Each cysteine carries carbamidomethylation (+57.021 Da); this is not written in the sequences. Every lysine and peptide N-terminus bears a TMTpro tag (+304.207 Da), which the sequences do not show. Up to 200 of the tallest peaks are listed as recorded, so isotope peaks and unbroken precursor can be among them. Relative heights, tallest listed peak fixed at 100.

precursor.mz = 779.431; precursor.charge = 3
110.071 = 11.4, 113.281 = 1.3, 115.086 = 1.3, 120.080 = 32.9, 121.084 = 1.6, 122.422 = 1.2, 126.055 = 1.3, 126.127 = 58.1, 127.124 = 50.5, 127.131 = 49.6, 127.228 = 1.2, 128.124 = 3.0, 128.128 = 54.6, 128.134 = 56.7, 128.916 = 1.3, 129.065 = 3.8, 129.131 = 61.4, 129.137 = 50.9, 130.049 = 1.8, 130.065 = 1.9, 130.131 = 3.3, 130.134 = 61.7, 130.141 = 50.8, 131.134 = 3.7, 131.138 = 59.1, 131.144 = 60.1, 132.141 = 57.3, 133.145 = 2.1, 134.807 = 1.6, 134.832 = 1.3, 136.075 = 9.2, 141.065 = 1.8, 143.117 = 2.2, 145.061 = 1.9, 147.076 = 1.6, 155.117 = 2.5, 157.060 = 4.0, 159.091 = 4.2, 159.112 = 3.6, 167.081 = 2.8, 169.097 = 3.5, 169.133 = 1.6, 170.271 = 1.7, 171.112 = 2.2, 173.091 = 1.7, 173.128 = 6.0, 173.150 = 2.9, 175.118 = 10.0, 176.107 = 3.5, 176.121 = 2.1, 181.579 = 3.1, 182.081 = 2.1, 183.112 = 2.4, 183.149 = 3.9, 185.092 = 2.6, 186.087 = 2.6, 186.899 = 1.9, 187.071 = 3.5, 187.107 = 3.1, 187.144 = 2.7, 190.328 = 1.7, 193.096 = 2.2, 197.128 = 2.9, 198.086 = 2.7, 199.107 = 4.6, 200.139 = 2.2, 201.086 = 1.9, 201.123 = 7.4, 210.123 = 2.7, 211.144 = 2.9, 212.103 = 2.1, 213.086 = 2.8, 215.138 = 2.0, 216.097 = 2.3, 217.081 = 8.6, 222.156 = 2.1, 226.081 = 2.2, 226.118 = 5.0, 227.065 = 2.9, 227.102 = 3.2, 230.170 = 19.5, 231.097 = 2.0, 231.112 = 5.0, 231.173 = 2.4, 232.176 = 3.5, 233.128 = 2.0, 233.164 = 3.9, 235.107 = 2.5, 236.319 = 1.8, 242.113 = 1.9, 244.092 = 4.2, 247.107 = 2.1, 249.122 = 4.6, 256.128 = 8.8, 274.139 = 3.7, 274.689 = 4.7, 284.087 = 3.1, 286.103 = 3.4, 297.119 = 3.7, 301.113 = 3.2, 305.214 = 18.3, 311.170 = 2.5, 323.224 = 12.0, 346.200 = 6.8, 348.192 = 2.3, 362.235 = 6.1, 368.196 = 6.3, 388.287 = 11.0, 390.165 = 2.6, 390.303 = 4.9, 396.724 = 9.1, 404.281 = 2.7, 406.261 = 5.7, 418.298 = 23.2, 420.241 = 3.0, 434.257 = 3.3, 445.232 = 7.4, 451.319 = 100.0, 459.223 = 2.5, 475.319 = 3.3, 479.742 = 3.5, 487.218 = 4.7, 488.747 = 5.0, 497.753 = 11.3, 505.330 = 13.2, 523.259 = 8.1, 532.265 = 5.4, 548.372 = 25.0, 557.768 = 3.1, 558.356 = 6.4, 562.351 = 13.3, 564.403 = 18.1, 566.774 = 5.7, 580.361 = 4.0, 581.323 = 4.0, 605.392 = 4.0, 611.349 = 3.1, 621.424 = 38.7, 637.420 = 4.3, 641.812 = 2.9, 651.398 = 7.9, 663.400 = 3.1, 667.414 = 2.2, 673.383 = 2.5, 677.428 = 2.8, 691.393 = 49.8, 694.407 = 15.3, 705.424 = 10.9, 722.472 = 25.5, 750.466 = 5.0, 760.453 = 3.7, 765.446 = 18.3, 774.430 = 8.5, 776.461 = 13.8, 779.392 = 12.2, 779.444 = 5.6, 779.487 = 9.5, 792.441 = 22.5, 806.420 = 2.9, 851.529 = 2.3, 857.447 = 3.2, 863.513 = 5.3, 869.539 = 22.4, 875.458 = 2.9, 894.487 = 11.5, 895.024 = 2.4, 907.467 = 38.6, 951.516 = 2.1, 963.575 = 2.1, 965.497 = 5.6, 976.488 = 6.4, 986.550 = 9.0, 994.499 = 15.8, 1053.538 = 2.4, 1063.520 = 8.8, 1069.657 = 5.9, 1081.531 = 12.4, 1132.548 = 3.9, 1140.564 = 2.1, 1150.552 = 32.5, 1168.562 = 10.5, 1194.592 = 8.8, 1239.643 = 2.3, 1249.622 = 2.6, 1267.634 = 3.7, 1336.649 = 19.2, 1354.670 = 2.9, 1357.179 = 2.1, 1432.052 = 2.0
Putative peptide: LSGETDSSSVSIFTGIK
Probability correct: 99%
Mods: only the fixed ones; Molecular formula: C90[13C]14H172N20[15N]4O35; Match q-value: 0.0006; Species: Mus musculus; Precursor neutral mass: 2335.271 Da; Residues whose order the peaks leave open: none
Ion assignments: 120.080 -> immonium F, 121.084 -> immonium F+i, 126.127 -> tag reporter, 127.124 -> tag reporter, 127.131 -> tag reporter, 128.124 -> tag reporter, 128.128 -> tag reporter, 128.134 -> tag reporter, 129.131 -> tag reporter, 129.137 -> tag reporter, 130.131 -> tag reporter, 130.134 -> tag reporter, 130.141 -> tag reporter, 131.134 -> tag reporter, 131.138 -> tag reporter, 131.144 -> tag reporter, 132.141 -> tag reporter, 133.145 -> tag reporter, 143.117 -> int GI-CO, 145.061 -> int SG, 159.112 -> int SV-CO, 169.097 -> int SV-H2O, 171.112 -> int GI, 173.128 -> int SI-CO, 183.112 -> int SI-H2O, 187.071 -> int GE, 187.107 -> int SV, 201.123 -> int SI, 213.086 -> int ET-H2O, 217.081 -> int TD, 231.097 -> int ET, 231.112 -> int FT-H2O, 249.122 -> int FT, 256.128 -> int SSV-H2O, 274.139 -> int SSV, 305.214 -> cleaved tag, 348.192 -> int SIF, 390.303 -> a1, 418.298 -> b1, 451.319 -> y1, 505.330 -> b2, 562.351 -> b3, 564.403 -> y2, 621.424 -> y3, 663.400 -> a4, 673.383 -> b4-H2O, 691.393 -> b4, 722.472 -> y4, 774.430 -> b5-H2O, 792.441 -> b5, 851.529 -> y5-H2O, 869.539 -> y5, 907.467 -> b6, 976.488 -> b7-H2O, 994.499 -> b7, 1053.538 -> a8, 1063.520 -> b8-H2O, 1069.657 -> y7, 1081.531 -> b8, 1140.564 -> a9, 1150.552 -> b9-H2O, 1168.562 -> b9, 1239.643 -> a10, 1249.622 -> b10-H2O, 1267.634 -> b10, 1336.649 -> b11-H2O, 1354.670 -> b11

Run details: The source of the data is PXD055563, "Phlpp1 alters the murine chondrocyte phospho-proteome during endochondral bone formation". The biological material was derived from Mus musculus. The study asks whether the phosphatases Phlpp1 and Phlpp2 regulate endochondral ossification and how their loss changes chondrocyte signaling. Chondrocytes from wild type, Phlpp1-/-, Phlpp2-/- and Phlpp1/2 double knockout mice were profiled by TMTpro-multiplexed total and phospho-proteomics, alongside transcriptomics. Recorded for this sample: material: chondrocytes; extract: total protein (unenriched); fraction: 10. The digesting enzyme was trypsin. The instrument used was Orbitrap Fusion Lumos.